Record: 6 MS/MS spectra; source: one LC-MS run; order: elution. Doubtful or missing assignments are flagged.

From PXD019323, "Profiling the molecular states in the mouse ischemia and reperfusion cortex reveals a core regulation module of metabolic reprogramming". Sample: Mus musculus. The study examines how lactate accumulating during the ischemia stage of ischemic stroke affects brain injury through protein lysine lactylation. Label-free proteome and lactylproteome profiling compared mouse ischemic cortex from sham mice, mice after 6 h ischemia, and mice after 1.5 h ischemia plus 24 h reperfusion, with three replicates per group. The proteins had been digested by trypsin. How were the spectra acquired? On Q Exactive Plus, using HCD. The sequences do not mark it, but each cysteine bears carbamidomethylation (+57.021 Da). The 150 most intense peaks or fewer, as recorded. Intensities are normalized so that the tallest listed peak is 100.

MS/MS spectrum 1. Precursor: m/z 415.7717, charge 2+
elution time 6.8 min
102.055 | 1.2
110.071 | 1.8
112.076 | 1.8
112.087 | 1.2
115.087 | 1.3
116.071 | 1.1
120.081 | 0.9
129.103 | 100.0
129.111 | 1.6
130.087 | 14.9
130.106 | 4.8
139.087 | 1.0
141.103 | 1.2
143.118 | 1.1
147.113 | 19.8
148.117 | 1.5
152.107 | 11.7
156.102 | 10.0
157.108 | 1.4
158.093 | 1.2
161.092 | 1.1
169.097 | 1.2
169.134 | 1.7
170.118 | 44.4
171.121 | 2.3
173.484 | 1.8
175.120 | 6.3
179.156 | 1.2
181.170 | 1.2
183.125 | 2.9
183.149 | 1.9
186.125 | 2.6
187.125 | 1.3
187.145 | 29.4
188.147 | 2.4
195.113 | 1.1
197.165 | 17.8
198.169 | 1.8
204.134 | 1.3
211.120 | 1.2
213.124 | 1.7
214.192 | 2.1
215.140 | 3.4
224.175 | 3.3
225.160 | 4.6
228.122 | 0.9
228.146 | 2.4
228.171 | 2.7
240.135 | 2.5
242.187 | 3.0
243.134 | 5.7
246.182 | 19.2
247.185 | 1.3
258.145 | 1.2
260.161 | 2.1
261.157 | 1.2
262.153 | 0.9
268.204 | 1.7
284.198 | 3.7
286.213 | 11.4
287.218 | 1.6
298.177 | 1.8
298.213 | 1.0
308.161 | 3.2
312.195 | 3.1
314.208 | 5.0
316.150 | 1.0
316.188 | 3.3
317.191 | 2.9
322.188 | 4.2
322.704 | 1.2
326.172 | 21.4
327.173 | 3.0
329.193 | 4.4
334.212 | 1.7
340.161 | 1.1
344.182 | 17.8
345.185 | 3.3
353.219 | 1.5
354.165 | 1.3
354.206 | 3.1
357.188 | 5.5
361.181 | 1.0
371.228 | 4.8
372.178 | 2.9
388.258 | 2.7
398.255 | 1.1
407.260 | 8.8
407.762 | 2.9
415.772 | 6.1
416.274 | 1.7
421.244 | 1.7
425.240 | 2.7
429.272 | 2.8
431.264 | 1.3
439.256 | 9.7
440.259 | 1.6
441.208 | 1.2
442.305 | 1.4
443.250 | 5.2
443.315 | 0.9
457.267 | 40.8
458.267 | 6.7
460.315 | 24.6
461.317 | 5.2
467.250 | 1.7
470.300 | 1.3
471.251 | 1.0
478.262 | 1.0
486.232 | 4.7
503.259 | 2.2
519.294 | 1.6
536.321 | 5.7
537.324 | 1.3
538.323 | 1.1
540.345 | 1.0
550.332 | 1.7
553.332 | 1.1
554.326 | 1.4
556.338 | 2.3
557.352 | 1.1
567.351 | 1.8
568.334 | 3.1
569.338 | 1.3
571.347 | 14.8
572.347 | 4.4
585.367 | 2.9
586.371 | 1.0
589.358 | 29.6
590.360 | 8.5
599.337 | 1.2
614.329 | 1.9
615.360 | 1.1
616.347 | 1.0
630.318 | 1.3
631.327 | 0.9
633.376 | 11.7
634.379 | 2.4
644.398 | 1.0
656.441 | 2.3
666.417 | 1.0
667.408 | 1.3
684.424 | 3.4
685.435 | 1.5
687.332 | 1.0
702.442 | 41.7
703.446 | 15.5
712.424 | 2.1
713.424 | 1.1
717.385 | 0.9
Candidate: no reliable match

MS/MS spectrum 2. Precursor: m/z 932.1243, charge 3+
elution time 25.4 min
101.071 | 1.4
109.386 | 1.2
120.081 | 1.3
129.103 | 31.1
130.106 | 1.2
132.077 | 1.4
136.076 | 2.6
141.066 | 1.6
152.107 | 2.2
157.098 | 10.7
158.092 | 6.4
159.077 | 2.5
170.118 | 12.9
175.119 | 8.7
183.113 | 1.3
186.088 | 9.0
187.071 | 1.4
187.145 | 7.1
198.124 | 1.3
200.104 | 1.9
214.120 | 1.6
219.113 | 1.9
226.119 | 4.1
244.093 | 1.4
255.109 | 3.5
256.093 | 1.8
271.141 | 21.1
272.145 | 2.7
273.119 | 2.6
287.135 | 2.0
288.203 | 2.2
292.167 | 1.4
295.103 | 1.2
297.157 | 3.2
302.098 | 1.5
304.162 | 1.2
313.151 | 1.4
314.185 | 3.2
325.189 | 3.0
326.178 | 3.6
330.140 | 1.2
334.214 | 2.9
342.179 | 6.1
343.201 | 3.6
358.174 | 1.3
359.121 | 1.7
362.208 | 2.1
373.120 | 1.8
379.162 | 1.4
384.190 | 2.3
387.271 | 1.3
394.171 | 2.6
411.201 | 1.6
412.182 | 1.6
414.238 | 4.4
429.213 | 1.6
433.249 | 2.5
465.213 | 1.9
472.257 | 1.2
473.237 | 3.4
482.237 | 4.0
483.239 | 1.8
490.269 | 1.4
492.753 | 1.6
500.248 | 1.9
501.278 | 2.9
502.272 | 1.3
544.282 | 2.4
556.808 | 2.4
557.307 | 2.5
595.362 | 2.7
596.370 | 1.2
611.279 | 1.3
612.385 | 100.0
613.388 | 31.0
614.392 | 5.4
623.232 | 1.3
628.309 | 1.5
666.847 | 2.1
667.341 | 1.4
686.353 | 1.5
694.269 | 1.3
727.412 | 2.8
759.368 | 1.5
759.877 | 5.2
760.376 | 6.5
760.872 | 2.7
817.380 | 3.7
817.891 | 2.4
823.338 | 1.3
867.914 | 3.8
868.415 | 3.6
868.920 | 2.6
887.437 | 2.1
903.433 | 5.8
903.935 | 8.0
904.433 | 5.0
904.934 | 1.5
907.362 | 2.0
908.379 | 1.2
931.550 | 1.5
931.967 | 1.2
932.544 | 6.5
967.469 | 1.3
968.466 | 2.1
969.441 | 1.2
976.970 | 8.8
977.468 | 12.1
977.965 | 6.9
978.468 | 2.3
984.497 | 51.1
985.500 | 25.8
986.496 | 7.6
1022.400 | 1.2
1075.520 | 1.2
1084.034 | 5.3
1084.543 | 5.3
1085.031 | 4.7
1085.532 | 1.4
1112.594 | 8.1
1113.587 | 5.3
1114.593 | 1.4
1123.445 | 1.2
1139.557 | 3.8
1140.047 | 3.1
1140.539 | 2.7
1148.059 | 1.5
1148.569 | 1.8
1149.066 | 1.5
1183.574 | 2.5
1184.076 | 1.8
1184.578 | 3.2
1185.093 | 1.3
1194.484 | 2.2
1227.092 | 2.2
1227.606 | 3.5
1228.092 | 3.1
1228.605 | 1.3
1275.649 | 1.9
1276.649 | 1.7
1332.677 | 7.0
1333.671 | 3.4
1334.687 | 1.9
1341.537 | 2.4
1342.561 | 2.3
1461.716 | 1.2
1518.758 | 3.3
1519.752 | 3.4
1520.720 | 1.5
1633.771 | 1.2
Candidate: GVNASAQK(hib)FATDGEGYKPCDPQVIR
Estimated probability: 90%
Share of listed intensity explained: 81%
Explained peaks:
m/z 101.071: Q immonium
m/z 120.081: F immonium
m/z 129.103: a2
m/z 130.106: a2 M+1
m/z 136.076: Y immonium
m/z 141.066: int AS-H2O
m/z 157.098: b2
m/z 158.092: y1-NH3
m/z 159.077: int AS
m/z 175.119: y1
m/z 186.088: int NA
m/z 187.071: int GE
m/z 198.124: int PQ-CO
m/z 200.104: int AQ
m/z 214.120: int VN
m/z 219.113: int FA
m/z 226.119: int PQ
m/z 244.093: int GEG
m/z 255.109: int NAS-H2O
m/z 271.141: b3
m/z 272.145: b3 M+1
m/z 273.119: int NAS
m/z 287.135: int SAQ
m/z 288.203: y2
m/z 292.167: int YK
m/z 302.098: int DGE
m/z 314.185: a4
m/z 325.189: int PQV
m/z 334.214: int K(hib)F-CO
m/z 342.179: b4
m/z 343.201: int QK(hib)
m/z 358.174: int ASAQ
m/z 359.121: int DGEG
m/z 362.208: int K(hib)F
m/z 373.120: int PCD
m/z 387.271: y3
m/z 411.201: b5-H2O
m/z 412.182: b5-NH3
m/z 414.238: int AQK(hib)
m/z 429.213: b5
m/z 433.249: int K(hib)FA
m/z 482.237: b6-H2O
m/z 483.239: b6-H2O M+1
m/z 490.269: int QK(hib)F
m/z 492.753: y8(2+)
m/z 500.248: b6
m/z 595.362: y5-NH3
m/z 596.370: y5-NH3 M+1
m/z 611.279: b7-NH3
m/z 612.385: y5
m/z 613.388: y5 M+1
m/z 614.392: y5 M+2
m/z 628.309: b7
m/z 666.847: y11(2+)
m/z 727.412: y6
m/z 759.877: y13(2+)
m/z 760.376: y13(2+) M+1
m/z 760.872: y13(2+) M+2
m/z 817.380: y14(2+)
m/z 867.914: y15(2+)
m/z 868.415: y15(2+) M+1
m/z 868.920: y15(2+) M+2
m/z 887.437: y7
m/z 903.433: y16(2+)
m/z 903.935: y16(2+) M+1
m/z 904.433: y16(2+) M+2
m/z 904.934: y16(2+) M+3
m/z 967.469: y8-NH3
m/z 976.970: y17(2+)
m/z 977.468: y17(2+) M+1
m/z 977.965: y17(2+) M+2
m/z 978.468: y17(2+) M+3
m/z 984.497: y8
m/z 985.500: y8 M+1
m/z 986.496: y8 M+2
m/z 1084.034: y18(2+)
m/z 1084.543: y18(2+) M+1
m/z 1112.594: y9
m/z 1139.557: y19-NH3(2+)
m/z 1148.059: y19(2+)
m/z 1148.569: y19(2+) M+1
m/z 1149.066: y19(2+) M+2
m/z 1183.574: y20(2+)
m/z 1184.076: y20(2+) M+1
m/z 1184.578: y20(2+) M+2
m/z 1227.092: y21(2+)
m/z 1275.649: y10
m/z 1276.649: y10 M+1
m/z 1332.677: y11
m/z 1333.671: y11 M+1
m/z 1461.716: y12
m/z 1518.758: y13
m/z 1519.752: y13 M+1
m/z 1633.771: y14

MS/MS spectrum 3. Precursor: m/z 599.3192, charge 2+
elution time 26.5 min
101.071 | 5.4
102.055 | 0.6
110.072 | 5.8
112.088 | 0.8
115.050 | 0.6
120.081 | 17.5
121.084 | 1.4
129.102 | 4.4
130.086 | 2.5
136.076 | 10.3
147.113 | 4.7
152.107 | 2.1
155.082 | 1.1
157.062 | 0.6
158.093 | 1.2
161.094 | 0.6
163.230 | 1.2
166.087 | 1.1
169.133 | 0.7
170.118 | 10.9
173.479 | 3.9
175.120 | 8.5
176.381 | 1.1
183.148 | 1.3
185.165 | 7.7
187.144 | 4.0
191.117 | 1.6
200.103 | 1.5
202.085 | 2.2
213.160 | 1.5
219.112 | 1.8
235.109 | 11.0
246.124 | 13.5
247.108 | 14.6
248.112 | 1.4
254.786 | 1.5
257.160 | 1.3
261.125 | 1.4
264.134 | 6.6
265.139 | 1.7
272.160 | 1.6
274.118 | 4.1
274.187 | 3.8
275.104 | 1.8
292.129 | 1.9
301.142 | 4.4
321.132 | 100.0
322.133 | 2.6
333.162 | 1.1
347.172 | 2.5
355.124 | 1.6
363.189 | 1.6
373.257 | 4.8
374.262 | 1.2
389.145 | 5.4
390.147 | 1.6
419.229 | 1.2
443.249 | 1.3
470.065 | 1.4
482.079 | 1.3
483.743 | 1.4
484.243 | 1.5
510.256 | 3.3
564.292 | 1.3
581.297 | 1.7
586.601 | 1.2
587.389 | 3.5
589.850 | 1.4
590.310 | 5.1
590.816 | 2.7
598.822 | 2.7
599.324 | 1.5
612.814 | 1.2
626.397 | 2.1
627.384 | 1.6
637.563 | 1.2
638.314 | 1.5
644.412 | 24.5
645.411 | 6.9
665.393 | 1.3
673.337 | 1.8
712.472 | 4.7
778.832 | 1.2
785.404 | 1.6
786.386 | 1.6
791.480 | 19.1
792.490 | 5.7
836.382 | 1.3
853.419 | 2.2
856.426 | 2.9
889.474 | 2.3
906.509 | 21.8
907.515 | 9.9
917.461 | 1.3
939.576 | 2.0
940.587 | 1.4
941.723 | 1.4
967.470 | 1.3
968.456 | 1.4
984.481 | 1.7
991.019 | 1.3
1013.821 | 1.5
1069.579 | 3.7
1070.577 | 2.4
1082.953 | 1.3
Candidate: QYDFGK(hib)VVR
Estimated probability: 90%
Share of listed intensity explained: 40%
Explained peaks:
m/z 101.071: a1
m/z 112.088: R-NH3 immonium
m/z 120.081: F immonium
m/z 121.084: F immonium M+1
m/z 136.076: Y immonium
m/z 158.093: y1-NH3
m/z 175.120: y1
m/z 257.160: y2-NH3
m/z 264.134: a2
m/z 265.139: a2 M+1
m/z 274.118: b2-H2O
m/z 274.187: y2
m/z 275.104: b2-NH3
m/z 292.129: b2
m/z 373.257: y3
m/z 374.262: y3 M+1
m/z 389.145: b3-H2O
m/z 390.147: b3-H2O M+1
m/z 419.229: int FGK(hib)
m/z 587.389: y4
m/z 590.310: precursor-H2O(2+)
m/z 590.816: precursor-H2O(2+) M+1
m/z 627.384: y5-NH3
m/z 644.412: y5
m/z 645.411: y5 M+1
m/z 791.480: y6
m/z 792.490: y6 M+1
m/z 889.474: y7-NH3
m/z 906.509: y7
m/z 907.515: y7 M+1
m/z 1069.579: y8
m/z 1070.577: y8 M+1

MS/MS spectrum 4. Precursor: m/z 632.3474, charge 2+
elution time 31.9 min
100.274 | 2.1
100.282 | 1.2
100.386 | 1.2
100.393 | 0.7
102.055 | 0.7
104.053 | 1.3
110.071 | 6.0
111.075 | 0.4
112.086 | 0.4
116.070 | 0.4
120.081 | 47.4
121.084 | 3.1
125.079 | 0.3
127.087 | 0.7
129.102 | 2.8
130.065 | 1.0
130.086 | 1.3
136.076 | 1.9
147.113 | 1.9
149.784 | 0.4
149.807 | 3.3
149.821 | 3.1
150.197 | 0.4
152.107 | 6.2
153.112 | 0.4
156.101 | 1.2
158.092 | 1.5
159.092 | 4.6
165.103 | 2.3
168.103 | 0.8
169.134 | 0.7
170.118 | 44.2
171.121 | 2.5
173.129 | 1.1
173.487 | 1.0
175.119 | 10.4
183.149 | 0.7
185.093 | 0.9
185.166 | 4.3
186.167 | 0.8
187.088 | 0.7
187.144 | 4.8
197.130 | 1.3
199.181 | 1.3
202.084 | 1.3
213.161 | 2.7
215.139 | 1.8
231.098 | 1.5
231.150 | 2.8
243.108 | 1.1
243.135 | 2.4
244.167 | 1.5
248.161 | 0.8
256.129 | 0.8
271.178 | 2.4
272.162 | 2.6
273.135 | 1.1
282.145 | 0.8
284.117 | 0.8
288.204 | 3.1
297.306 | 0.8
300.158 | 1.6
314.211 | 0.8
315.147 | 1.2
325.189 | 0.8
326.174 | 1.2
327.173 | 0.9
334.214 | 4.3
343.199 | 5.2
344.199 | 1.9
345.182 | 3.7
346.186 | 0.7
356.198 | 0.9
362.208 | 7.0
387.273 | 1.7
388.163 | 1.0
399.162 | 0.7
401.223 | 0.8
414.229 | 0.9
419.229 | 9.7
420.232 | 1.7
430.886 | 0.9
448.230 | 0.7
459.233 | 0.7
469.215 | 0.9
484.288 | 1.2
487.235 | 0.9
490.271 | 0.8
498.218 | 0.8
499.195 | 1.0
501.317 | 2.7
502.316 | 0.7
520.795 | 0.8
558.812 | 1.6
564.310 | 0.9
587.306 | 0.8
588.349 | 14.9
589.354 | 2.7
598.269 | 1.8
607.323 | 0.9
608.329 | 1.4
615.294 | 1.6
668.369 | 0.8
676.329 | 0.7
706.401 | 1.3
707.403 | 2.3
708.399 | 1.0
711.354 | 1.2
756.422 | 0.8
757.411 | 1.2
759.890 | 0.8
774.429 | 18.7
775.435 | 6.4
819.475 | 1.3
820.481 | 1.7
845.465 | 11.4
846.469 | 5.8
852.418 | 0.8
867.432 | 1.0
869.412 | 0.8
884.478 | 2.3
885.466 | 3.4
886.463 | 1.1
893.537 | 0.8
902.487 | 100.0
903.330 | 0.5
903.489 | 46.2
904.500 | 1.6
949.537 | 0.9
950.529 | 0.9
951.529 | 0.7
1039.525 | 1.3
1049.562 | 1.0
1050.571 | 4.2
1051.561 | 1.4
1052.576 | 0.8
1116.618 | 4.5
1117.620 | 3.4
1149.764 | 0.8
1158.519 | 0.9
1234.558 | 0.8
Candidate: FK(hib)GAWSNVLR
Estimated probability: 90%
Share of listed intensity explained: 68% | Peptide ends: one end was not made by the enzyme
Explained peaks:
m/z 112.086: R-NH3 immonium
m/z 120.081: F immonium
m/z 121.084: F immonium M+1
m/z 158.092: y1-NH3
m/z 159.092: W immonium
m/z 175.119: y1
m/z 185.166: int VL-CO
m/z 186.167: int VL-CO M+1
m/z 202.084: int SN
m/z 213.161: int VL
m/z 244.167: int K(hib)G-CO
m/z 271.178: y2-NH3
m/z 272.162: int K(hib)G
m/z 288.204: y2
m/z 315.147: int GAW
m/z 334.214: a2
m/z 343.199: int K(hib)GA
m/z 344.199: int K(hib)GA M+1
m/z 345.182: b2-NH3
m/z 346.186: b2-NH3 M+1
m/z 362.208: b2
m/z 387.273: y3
m/z 388.163: int WSN
m/z 401.223: b3-H2O
m/z 414.229: y7-H2O(2+)
m/z 419.229: b3
m/z 420.232: b3 M+1
m/z 484.288: y4-NH3
m/z 487.235: int WSNV
m/z 490.271: b4
m/z 501.317: y4
m/z 502.316: y4 M+1
m/z 558.812: y9(2+)
m/z 588.349: y5
m/z 589.354: y5 M+1
m/z 756.422: y6-H2O
m/z 774.429: y6
m/z 775.435: y6 M+1
m/z 845.465: y7
m/z 846.469: y7 M+1
m/z 884.478: y8-H2O
m/z 885.466: y8-NH3
m/z 886.463: y8-NH3 M+1
m/z 902.487: y8
m/z 903.489: y8 M+1
m/z 904.500: y8 M+2
m/z 1116.618: y9
m/z 1117.620: y9 M+1

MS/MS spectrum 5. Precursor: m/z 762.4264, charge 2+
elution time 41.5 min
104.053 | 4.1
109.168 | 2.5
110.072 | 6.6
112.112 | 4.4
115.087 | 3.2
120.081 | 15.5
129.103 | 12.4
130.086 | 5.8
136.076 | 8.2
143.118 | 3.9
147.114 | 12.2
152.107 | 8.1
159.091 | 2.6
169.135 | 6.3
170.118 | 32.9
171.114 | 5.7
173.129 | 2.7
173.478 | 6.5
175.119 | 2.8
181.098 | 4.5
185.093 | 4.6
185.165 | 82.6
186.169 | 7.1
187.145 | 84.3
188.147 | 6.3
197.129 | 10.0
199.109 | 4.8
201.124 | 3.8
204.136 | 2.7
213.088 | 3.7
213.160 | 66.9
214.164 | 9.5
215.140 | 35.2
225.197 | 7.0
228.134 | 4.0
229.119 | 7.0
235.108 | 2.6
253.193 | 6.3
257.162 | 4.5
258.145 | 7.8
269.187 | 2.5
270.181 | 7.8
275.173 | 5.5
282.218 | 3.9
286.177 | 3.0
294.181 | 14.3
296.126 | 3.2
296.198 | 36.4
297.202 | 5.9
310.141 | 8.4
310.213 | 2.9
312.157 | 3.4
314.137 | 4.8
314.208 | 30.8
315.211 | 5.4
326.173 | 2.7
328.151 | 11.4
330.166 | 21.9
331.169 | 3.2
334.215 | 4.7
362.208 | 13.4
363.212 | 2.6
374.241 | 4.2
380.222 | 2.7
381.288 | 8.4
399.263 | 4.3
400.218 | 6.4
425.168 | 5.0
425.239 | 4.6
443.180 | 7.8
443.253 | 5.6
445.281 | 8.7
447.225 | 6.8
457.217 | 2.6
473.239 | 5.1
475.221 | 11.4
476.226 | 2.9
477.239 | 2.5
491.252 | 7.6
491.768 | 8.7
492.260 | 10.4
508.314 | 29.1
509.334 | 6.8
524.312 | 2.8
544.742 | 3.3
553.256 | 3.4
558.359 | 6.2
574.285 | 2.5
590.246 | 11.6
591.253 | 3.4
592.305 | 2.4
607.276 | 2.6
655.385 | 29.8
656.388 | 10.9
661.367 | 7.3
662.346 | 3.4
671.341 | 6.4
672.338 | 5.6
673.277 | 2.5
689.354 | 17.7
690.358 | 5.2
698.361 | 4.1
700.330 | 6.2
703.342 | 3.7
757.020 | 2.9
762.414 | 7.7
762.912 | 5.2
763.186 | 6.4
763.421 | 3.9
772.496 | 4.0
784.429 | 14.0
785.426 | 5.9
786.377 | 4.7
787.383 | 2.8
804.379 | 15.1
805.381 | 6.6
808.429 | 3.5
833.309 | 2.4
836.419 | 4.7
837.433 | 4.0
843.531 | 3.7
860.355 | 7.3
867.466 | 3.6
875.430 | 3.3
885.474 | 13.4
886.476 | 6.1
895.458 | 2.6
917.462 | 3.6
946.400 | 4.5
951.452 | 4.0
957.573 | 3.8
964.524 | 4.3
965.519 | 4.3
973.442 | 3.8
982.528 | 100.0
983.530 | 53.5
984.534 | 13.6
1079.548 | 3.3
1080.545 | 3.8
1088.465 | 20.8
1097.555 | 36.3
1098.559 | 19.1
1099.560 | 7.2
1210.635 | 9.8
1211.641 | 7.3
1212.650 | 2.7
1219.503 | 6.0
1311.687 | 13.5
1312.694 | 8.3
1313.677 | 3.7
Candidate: VLTIDPTEFK(hib)FK
Estimated probability: 90%
Share of listed intensity explained: 70%
Explained peaks:
m/z 120.081: F immonium
m/z 129.103: y1-H2O
m/z 130.086: y1-NH3
m/z 147.114: y1
m/z 171.114: int PT-CO
m/z 181.098: int PT-H2O
m/z 185.093: int DP-CO
m/z 185.165: a2
m/z 186.169: a2 M+1
m/z 187.145: int LT-CO
m/z 188.147: int LT-CO M+1
m/z 197.129: int LT-H2O
m/z 199.109: int PT
m/z 201.124: int ID-CO
m/z 213.088: int DP
m/z 213.160: b2
m/z 214.164: b2 M+1
m/z 215.140: int LT
m/z 229.119: int ID
m/z 294.181: y2
m/z 296.126: int DPT-H2O
m/z 296.198: b3-H2O
m/z 297.202: b3-H2O M+1
m/z 310.141: int PTE-H2O
m/z 312.157: int TID-H2O
m/z 314.137: int DPT
m/z 314.208: b3
m/z 315.211: b3 M+1
m/z 326.173: int IDP
m/z 328.151: int PTE
m/z 330.166: int TID
m/z 331.169: int TID M+1
m/z 334.215: int FK(hib)-CO
m/z 362.208: int FK(hib)
m/z 363.212: int FK(hib) M+1
m/z 443.180: int DPTE
m/z 443.253: int LTID
m/z 473.239: int EFK(hib)-H2O
m/z 475.221: int PTEF
m/z 476.226: int PTEF M+1
m/z 491.252: int EFK(hib)
m/z 491.768: y7(2+)
m/z 508.314: y3
m/z 524.312: b5-H2O
m/z 655.385: y4
m/z 656.388: y4 M+1
m/z 689.354: int PTEFK(hib)
m/z 690.358: int PTEFK(hib) M+1
m/z 784.429: y5
m/z 785.426: y5 M+1
m/z 836.419: int PTEFK(hib)F
m/z 867.466: y6-H2O
m/z 885.474: y6
m/z 886.476: y6 M+1
m/z 964.524: y7-H2O
m/z 965.519: y7-H2O M+1
m/z 982.528: y7
m/z 983.530: y7 M+1
m/z 984.534: y7 M+2
m/z 1079.548: y8-H2O
m/z 1080.545: y8-H2O M+1
m/z 1097.555: y8
m/z 1098.559: y8 M+1
m/z 1099.560: y8 M+2
m/z 1210.635: y9
m/z 1211.641: y9 M+1
m/z 1212.650: y9 M+2
m/z 1311.687: y10
m/z 1312.694: y10 M+1

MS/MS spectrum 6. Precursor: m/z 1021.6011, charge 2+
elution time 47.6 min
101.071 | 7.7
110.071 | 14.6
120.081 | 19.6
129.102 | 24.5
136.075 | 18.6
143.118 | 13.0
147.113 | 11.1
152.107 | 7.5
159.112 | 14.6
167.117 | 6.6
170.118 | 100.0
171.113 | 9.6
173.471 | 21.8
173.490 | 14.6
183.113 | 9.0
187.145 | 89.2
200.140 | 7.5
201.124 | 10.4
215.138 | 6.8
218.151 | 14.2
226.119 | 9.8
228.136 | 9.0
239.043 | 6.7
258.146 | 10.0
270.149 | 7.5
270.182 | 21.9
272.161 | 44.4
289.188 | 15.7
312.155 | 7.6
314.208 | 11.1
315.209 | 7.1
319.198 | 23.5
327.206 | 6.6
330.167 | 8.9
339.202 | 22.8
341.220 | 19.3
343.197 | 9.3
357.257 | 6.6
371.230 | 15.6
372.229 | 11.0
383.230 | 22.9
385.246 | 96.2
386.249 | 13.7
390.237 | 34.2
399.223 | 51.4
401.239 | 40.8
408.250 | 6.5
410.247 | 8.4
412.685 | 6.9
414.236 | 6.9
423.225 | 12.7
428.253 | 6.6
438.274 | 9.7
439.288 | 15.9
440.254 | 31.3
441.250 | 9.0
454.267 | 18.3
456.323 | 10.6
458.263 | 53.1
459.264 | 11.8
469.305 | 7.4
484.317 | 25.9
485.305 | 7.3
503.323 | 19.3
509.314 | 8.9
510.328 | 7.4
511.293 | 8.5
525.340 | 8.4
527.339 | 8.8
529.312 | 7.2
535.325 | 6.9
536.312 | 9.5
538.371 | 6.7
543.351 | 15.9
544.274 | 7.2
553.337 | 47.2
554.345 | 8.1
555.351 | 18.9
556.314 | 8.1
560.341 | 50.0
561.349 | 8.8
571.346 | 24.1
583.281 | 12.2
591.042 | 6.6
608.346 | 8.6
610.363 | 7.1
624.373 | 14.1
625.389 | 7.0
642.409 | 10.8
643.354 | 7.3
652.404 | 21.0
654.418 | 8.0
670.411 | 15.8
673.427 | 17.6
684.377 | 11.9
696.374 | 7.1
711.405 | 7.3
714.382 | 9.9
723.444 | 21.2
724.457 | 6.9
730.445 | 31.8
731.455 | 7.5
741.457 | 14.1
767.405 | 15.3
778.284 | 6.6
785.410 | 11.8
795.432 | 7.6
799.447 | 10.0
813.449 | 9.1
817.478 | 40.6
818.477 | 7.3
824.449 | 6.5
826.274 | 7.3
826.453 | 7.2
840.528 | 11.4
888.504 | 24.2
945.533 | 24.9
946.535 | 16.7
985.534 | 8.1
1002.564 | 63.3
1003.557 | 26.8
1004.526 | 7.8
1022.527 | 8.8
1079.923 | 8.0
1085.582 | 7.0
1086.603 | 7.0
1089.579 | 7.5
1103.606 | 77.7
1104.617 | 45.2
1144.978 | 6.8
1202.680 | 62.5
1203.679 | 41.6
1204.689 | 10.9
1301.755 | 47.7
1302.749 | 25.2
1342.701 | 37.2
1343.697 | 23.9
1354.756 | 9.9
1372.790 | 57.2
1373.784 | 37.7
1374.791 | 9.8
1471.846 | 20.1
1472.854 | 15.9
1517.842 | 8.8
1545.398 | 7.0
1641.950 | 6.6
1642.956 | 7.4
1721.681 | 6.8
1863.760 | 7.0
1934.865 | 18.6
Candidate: SVK(hib)GLVAVVTGGASGLGLATAK
Estimated probability: 90%
Share of listed intensity explained: 60%
Explained peaks:
m/z 129.102: y1-H2O
m/z 143.118: int GL-CO
m/z 147.113: y1
m/z 159.112: a2
m/z 171.113: int GL
m/z 200.140: y2-H2O
m/z 201.124: y2-NH3
m/z 218.151: y2
m/z 228.136: int GLG
m/z 258.146: int VTG
m/z 270.182: int GLV
m/z 272.161: int K(hib)G
m/z 314.208: int VK(hib)
m/z 319.198: y3
m/z 341.220: int GLVA
m/z 343.197: int GLAT
m/z 371.230: int VK(hib)G
m/z 372.229: y4-H2O
m/z 383.230: b3-H2O
m/z 385.246: int K(hib)GL
m/z 386.249: int K(hib)GL M+1
m/z 390.237: y4
m/z 401.239: b3
m/z 440.254: b4-H2O
m/z 458.263: b4
m/z 459.264: b4 M+1
m/z 484.317: int VK(hib)GL
m/z 485.305: y5-H2O
m/z 503.323: y5
m/z 543.351: a5
m/z 553.337: b5-H2O
m/z 554.345: b5-H2O M+1
m/z 560.341: y6
m/z 561.349: y6 M+1
m/z 571.346: b5
m/z 652.404: b6-H2O
m/z 670.411: b6
m/z 673.427: y7
m/z 723.444: b7-H2O
m/z 730.445: y8
m/z 731.455: y8 M+1
m/z 741.457: b7
m/z 817.478: y9
m/z 818.477: y9 M+1
m/z 840.528: b8
m/z 888.504: y10
m/z 945.533: y11
m/z 946.535: y11 M+1
m/z 985.534: y12-NH3
m/z 1002.564: y12
m/z 1085.582: y13-H2O
m/z 1086.603: y13-NH3
m/z 1103.606: y13
m/z 1104.617: y13 M+1
m/z 1202.680: y14
m/z 1203.679: y14 M+1
m/z 1204.689: y14 M+2
m/z 1301.755: y15
m/z 1302.749: y15 M+1
m/z 1354.756: y16-H2O
m/z 1372.790: y16
m/z 1373.784: y16 M+1
m/z 1374.791: y16 M+2
m/z 1471.846: y17
m/z 1472.854: y17 M+1
m/z 1641.950: y19
m/z 1642.956: y19 M+1